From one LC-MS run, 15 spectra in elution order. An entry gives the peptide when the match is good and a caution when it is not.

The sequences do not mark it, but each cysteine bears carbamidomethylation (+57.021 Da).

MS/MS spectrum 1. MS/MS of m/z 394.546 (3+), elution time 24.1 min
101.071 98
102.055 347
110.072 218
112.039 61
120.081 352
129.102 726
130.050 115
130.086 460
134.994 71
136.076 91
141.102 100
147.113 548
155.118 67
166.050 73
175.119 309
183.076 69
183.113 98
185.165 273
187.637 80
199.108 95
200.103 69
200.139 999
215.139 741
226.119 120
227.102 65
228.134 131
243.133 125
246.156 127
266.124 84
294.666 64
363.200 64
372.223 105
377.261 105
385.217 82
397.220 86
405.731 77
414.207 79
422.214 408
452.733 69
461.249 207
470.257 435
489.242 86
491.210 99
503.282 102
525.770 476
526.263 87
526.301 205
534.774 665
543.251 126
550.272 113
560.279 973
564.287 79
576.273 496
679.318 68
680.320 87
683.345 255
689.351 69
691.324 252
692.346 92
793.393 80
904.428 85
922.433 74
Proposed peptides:
  LEEQRPGPQK | 0.90
Molecular formula: C50H84N16O17; Intensity explained: 43%; Source protein: Rap1 GTPase-activating protein 2 (Rap1gap2, Q5SVL6); Location: 52-61; Order not fixed by the main ion series: Q4-R5, P6-G7, P8-Q9
Matched peaks:
215.139  a2
129.102  y1-18
534.774  y9^2
147.113  y1
525.770  y9-18^2
130.086  y1-17
470.257  y8^2
102.055  immonium E
461.249  y8-18^2
526.301  y5
543.251  int(EEQR)
243.133  b2
372.223  y3
101.071  immonium Q
526.263  y9-17^2
397.220  y7-17^2
414.207  int(EQR)
405.731  y7^2

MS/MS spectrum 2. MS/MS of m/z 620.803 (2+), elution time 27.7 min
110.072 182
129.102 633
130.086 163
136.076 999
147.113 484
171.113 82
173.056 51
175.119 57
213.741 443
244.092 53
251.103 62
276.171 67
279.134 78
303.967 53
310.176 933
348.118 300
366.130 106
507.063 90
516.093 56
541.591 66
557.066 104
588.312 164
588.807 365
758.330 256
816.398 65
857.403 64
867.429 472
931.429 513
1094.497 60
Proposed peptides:
  NKSLQMNDYK | 0.55
Matched peaks:
136.076  immonium Y
310.176  y2
129.102  y1-18
931.429  b8
147.113  y1
130.086  y1-17
816.398  b7
1094.497  b9

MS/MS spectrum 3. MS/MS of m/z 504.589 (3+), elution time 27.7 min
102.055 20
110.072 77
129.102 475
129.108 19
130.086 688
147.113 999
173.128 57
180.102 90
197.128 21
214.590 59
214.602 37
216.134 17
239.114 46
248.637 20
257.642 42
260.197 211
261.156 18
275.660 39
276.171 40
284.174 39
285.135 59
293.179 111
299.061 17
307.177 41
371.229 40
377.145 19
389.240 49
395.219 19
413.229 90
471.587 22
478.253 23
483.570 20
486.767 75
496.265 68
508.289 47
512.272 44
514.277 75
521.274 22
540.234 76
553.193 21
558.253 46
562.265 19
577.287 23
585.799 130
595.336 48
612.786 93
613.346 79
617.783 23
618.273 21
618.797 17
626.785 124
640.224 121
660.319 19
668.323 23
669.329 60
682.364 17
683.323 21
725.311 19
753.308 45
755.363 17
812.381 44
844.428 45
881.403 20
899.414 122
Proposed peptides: none found

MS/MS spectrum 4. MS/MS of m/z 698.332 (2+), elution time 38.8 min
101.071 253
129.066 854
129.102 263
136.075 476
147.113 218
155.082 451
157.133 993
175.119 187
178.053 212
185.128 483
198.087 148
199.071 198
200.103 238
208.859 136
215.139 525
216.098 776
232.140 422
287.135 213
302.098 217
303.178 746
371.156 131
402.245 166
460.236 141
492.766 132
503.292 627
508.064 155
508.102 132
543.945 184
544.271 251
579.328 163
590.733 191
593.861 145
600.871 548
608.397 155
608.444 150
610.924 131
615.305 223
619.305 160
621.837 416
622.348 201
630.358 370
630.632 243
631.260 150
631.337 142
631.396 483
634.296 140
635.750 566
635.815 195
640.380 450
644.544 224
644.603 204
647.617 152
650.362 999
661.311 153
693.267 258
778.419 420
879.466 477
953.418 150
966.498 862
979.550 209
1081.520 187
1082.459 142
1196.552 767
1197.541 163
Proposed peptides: none found

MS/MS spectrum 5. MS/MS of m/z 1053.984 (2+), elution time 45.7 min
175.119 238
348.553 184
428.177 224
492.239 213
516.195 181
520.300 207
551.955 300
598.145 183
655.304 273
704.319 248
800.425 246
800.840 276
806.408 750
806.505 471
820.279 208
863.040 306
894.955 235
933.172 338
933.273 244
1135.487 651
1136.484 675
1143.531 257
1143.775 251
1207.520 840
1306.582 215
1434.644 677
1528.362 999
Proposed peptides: no confident match

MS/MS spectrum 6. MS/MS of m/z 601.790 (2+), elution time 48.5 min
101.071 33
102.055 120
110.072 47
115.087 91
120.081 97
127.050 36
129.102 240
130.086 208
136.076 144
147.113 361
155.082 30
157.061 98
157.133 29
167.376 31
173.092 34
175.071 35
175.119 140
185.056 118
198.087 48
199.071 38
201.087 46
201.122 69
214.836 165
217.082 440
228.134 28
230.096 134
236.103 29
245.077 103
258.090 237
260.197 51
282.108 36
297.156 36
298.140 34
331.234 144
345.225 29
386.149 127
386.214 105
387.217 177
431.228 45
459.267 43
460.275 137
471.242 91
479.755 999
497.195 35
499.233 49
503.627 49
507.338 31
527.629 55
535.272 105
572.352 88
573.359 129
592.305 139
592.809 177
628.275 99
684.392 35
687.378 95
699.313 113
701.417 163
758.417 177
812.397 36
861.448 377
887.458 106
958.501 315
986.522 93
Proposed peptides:
  MSPEPSENALK | 0.80
Matched peaks:
147.113  y1
129.102  y1-18
130.086  y1-17
331.234  y3
102.055  immonium E
887.458  y8
260.197  y2

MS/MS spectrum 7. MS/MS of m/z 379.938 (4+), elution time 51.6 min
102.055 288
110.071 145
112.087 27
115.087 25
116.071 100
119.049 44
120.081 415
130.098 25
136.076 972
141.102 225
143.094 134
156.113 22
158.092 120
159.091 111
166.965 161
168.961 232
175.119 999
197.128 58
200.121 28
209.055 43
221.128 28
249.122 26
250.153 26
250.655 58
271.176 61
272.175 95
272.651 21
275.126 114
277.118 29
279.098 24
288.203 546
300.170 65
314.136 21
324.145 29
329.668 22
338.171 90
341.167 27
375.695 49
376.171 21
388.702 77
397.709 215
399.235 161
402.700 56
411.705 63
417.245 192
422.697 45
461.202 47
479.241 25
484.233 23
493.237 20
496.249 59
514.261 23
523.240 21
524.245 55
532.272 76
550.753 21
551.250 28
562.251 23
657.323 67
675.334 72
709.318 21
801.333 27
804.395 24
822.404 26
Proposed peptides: unidentified

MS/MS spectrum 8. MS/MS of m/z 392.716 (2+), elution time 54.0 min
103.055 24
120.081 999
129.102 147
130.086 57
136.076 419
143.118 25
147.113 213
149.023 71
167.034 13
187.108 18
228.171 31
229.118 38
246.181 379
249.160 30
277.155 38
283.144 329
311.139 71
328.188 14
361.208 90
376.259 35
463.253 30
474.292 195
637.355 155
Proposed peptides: unidentified

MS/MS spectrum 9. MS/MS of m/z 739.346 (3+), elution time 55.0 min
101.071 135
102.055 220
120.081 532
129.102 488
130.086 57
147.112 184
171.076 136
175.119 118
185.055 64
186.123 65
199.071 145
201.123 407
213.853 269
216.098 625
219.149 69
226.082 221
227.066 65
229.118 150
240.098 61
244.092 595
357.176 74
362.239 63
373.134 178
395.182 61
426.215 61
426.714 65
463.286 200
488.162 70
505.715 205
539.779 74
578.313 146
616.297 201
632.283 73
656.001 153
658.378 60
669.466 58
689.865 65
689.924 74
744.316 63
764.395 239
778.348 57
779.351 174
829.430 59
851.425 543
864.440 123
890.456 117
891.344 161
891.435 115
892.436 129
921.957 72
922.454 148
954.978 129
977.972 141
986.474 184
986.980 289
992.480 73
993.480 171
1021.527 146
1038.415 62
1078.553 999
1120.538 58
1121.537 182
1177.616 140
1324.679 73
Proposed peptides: no peptide assigned

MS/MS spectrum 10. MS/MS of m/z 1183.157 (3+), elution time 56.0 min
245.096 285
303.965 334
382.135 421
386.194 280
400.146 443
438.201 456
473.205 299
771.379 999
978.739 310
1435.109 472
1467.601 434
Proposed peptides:
  (pyro)-QGSGSSQPM(ox)EVQEGYGFGSDDPYSSAEPHVSGM(ox)K | 0.60
Matched peaks:
771.379  y7
438.201  y4
400.146  b5
382.135  b5-18
473.205  int(PM(ox)EV)
245.096  int(PM(ox))
386.194  y7^2

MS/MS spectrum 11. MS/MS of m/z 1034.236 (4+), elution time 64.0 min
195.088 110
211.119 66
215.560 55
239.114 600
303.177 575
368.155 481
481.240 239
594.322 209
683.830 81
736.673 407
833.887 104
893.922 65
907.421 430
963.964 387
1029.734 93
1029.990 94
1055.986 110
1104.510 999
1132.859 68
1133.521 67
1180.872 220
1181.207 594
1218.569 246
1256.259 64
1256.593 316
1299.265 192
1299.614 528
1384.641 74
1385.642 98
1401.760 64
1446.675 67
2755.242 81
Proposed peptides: none found

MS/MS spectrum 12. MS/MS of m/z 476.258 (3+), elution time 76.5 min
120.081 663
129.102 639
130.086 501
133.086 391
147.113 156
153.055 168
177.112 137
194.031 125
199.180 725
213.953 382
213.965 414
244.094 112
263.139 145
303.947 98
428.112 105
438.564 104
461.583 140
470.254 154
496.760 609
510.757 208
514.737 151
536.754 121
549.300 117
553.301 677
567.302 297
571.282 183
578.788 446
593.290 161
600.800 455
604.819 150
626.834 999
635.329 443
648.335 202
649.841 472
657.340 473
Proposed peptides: unidentified

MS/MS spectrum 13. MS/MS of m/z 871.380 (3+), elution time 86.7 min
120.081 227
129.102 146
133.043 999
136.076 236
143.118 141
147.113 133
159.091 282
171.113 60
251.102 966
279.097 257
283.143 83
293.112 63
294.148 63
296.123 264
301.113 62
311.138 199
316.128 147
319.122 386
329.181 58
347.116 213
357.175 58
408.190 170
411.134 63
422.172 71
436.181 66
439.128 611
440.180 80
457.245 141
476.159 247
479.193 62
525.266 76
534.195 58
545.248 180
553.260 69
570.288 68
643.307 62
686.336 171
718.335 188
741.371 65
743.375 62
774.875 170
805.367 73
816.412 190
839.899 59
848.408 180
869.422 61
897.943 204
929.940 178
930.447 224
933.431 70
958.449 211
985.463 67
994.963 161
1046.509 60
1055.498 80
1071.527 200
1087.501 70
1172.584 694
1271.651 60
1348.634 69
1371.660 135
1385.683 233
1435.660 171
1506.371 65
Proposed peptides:
  DYCWEYFLSSNTLQM(ox)LHNM(ox)K | 0.99
Molecular formula: C115H166N28O36S3; Intensity explained: 76%; Source protein: ATP-dependent DNA/RNA helicase DHX36 (Dhx36, Q8VHK9); Location: 772-791; Order not fixed by the main ion series: D1-Y2, W4-E5, S10-T12, M15-L16
Matched peaks:
133.043  immonium C(cam)
251.102  a2
439.128  b3
319.122  int(CW-28)
159.091  immonium W
279.097  b2
476.159  int(CWE)
136.076  immonium Y
120.081  immonium F
930.447  y15^2 13C
347.116  int(CW)
897.943  y15-64^2
311.138  int(YF)
816.412  y14-64^2
718.335  y12^2
848.408  y14^2
545.248  y4
929.940  y15^2
686.336  y12-64^2
1435.660  y12
774.875  y13^2
408.190  y3
316.128  int(WE)
129.102  y1-18
1371.660  y12-64
147.113  y1
283.143  int(YF-28)
1055.498  y17-64^2
440.180  int(EYF)
805.367  y6
422.172  int(EYF-18)
933.431  y7
1087.501  y17^2
1348.634  y11
553.260  int(EYFL)
985.463  y16-18^2
741.371  y6-64
294.148  y2
293.112  int(EY)
411.134  a3
479.193  int(WEY)
869.422  y7-64
1046.509  y8
839.899  y14-17^2
329.181  int(NTL)

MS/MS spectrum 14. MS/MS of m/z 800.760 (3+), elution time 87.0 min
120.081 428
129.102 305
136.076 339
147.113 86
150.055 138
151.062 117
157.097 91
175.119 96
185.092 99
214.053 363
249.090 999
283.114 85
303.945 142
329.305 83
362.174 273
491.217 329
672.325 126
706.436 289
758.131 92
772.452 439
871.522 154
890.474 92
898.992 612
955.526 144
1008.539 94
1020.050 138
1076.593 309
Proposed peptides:
  TM(ox)LELPDQTKENLVAALQELK | 0.90
Molecular formula: C104H178N26O36S; Intensity explained: 62%; Source protein: Transcription elongation factor A N-terminal and central domain-containing protein 2 (Tceanc2, Q8R2M0); Location: 46-66; Order not fixed by the main ion series: T1-M2, P6-L13, A15-L20
Matched peaks:
249.090  b2
898.992  y16^2
772.452  y7
491.217  b4
1076.593  y19^2
129.102  y1-18
362.174  b3
871.522  y8
955.526  y17^2
1020.050  y18^2
185.092  b2-64
890.474  y16-17^2
147.113  y1

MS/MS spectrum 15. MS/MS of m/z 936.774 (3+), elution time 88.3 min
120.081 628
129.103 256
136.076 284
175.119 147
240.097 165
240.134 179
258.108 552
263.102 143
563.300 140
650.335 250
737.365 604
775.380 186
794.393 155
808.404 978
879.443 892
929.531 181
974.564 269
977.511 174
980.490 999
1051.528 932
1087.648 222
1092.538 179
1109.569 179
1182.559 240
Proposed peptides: no reliable match
Part of the spectrum fits: EKLCYVALDFEQEMATAASSSSLEK, 3+, precursor 936.44. Ions: y5 563.300, y6 650.335, y7 737.365, y8 808.404, y9 879.443, b8 977.511, y10 980.490, y11 1051.528, b9 1092.538, y12 1182.559

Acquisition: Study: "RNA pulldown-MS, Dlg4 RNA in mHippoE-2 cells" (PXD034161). Biological source: Mus musculus. The study seeks RNA-binding proteins that prefer m6A-modified RNA, using a biotinylated RNA bait from a known m6A site in the Dlg4 (PSD-95) mRNA 3'-UTR. Lysates of a mouse hippocampal cell line were pulled down with m6A-RNA, unmodified A-RNA or no RNA, and the eluates were compared by proteomics. Conditions of this sample: strain: mHippoE-2; material: hippocampal cell line lysate; extract: RNA pulldown, streptavidin-agarose, biotin elution. Enzymatic digestion was performed using trypsin. Mass spectrometer used: Q Exactive HF.